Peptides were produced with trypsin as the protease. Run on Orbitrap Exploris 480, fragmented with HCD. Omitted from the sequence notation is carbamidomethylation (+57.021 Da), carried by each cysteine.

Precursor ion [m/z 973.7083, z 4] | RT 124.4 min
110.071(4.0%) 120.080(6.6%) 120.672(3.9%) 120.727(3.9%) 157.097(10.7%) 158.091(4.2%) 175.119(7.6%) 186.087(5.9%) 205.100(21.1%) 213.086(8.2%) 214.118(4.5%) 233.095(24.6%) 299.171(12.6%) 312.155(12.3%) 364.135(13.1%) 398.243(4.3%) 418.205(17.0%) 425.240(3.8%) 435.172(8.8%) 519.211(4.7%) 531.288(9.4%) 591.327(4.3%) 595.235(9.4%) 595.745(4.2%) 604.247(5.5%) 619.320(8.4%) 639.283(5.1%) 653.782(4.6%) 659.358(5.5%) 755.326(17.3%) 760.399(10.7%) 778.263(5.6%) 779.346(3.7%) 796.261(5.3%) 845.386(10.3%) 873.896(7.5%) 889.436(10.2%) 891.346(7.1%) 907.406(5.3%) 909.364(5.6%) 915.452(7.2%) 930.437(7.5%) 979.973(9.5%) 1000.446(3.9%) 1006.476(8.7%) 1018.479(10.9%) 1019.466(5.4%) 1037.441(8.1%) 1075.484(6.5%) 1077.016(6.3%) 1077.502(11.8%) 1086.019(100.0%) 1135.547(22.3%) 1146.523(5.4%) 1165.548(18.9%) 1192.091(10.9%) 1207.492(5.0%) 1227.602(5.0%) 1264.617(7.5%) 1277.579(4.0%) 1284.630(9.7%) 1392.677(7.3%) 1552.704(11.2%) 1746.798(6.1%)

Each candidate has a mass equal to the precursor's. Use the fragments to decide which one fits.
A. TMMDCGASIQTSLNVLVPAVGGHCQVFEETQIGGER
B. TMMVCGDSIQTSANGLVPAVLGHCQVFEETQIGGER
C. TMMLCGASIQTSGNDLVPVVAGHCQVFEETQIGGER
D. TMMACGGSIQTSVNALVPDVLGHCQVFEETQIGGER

The answer is D, TMMACGGSIQTSVNALVPDVLGHCQVFEETQIGGER. Matching b and y ions: 16 for A, 18 for B, 16 for C and 24 for D.

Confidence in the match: confident, 99%
Marked peaks: 1086.019 is y(19)²⁺, 233.095 is b(2), 1135.547 is y(20)²⁺, 205.100 is a(2), 1165.548 is y(10), 418.205 is y(4), 364.135 is b(3), 299.171 is internal NAL, 312.155 is internal VPD, 1077.502 is y(19)-NH3²⁺, 1552.704 is y(13), 1018.479 is y(9), 1192.091 is y(21)²⁺, 760.399 is y(7), 845.386 is y(14)²⁺, 889.436 is y(8), 1284.630 is y(23)²⁺, 979.973 is y(17)²⁺, 531.288 is y(5), 435.172 is b(4), 619.320 is internal PDVLGH, 213.086 is internal PD, 175.119 is y(1), 1264.617 is y(11), 873.896 is y(15)²⁺, 930.437 is y(16)²⁺, 1392.677 is y(12), 891.346 is b(9)-H2O, 120.080 is Imm-F, 1077.016 is y(19)-H2O²⁺, 1746.798 is y(15), 186.087 is internal NA, 909.364 is b(9), 778.263 is b(8)-H2O, 1207.492 is b(12)-H2O, 1227.602 is y(22)²⁺, 214.118 is internal VN, 158.091 is y(1)-NH3, 110.071 is Imm-H, 425.240 is internal LVPD